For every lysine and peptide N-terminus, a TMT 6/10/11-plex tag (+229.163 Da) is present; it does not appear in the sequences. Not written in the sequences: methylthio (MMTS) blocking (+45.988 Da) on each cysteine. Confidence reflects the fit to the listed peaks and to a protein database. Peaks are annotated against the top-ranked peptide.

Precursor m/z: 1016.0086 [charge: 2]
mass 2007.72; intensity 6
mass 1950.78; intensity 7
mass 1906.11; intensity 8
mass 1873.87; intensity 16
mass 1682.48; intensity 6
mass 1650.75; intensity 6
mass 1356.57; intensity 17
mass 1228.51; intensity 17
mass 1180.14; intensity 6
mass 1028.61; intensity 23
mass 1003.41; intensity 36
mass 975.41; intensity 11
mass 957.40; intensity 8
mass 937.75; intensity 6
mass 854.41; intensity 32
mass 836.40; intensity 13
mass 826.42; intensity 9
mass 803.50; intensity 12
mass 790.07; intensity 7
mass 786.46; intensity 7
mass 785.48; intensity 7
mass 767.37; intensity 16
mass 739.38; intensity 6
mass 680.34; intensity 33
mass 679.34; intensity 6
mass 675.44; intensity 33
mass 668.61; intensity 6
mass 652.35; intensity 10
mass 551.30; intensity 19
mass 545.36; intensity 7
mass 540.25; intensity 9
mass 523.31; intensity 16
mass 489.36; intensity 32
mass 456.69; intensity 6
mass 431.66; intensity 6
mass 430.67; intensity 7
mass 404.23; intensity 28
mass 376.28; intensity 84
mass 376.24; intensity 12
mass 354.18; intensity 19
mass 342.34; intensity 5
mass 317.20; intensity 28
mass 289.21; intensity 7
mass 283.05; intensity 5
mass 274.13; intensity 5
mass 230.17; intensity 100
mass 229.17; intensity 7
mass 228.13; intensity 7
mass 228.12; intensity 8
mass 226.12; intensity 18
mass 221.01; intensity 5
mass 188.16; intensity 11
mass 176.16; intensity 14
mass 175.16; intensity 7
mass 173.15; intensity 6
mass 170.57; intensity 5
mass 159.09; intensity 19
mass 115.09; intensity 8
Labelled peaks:
imm(W) 159.09
int PQ 226.12
tag ion 230.17
a1 289.21
b1 317.20
int PQQ 354.18
a2 376.24
y1 376.28
b2 404.23
y2 489.36
a3 523.31
int PQQW 540.25
b3 551.30
a4 652.35
y3 675.44
b4 680.34
a5 739.38
b5 767.37
y4-18 785.48
y4-17 786.46
y4 803.50
a6 826.42
b6-18 836.40
b6 854.41
a7 975.41
b7 1003.41
y6 1028.61
b9 1228.51
b10 1356.57
Top hit: SSFESSCPQQWIK 0.99
Monoisotopic mass: 2030.0007 Da
Error: +1.0 ppm
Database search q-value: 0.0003
From protein: Cytochrome c oxidase assembly factor 6 homolog (LOC100354303, G1TDM9)
Position in protein: 38-50
Organism: Oryctolagus cuniculus
Neutral mass: 2030.003 Da

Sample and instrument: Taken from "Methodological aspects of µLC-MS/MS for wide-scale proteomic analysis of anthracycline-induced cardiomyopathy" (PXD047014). Organism: Oryctolagus cuniculus. The study tests whether microflow LC-MS/MS can replace nanoflow LC-MS/MS for deep TMT-based proteomics, applied to rabbit left ventricular myocardium from severe daunorubicin-induced cardiomyopathy. Three daunorubicin-treated and three saline control rabbits were TMT-labelled, pooled, and analysed after 1D or 2D (high-pH fractionation) separation. Sample details: strain: New Zealand White; material: left ventricular myocardium; tmt channels: daunorubicin-treated and saline control, 3 animals each. Protein cleavage by trypsin. The mass spectrometer used was Q Exactive, with HCD as the fragmentation method.